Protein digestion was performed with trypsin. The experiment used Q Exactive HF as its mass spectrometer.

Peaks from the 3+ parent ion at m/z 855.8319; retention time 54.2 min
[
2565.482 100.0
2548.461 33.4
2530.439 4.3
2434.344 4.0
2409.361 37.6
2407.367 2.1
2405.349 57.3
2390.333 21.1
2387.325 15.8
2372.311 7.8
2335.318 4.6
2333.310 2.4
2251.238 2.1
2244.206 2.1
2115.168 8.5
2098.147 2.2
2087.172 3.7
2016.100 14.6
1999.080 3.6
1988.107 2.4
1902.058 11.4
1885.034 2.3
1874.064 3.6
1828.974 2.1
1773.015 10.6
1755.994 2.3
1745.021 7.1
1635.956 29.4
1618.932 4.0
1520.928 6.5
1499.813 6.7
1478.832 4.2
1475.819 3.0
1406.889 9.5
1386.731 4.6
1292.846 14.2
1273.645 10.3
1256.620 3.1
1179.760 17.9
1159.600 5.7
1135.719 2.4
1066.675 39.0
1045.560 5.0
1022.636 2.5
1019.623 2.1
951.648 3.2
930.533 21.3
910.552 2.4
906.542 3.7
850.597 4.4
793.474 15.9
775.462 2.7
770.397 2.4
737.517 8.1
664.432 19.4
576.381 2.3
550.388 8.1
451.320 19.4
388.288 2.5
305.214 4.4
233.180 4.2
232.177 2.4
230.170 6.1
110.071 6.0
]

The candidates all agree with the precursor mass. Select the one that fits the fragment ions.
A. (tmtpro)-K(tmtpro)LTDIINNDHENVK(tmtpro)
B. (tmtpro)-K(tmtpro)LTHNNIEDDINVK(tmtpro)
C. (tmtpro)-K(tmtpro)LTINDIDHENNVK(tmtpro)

Candidate A: (tmtpro)-K(tmtpro)LTDIINNDHENVK(tmtpro). Totals of matched b and y ions: 24 for A, 10 for B and 12 for C.

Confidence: 99%
Ion assignments: H immonium (110.071) | cleaved tag (305.214) | y1 (451.320) | y2 (550.388) | y3 (664.432) | b1 (737.517) | y4-H2O (775.462) | y4 (793.474) | b2 (850.597) | y5 (930.533) | b3 (951.648) | y6 (1045.560) | b4 (1066.675) | y7 (1159.600) | b5 (1179.760) | y8-NH3 (1256.620) | y8 (1273.645) | b6 (1292.846) | y9 (1386.731) | b7 (1406.889) | y10 (1499.813) | b8 (1520.928) | b9-NH3 (1618.932) | b9 (1635.956) | a10 (1745.021) | b10-NH3 (1755.994) | b10 (1773.015) | y13 (1828.974) | a11 (1874.064) | b11-NH3 (1885.034) | b11 (1902.058) | a12 (1988.107) | b12-NH3 (1999.080) | b12 (2016.100) | a13 (2087.172) | b13-NH3 (2098.147) | b13 (2115.168) | precursor (2565.482)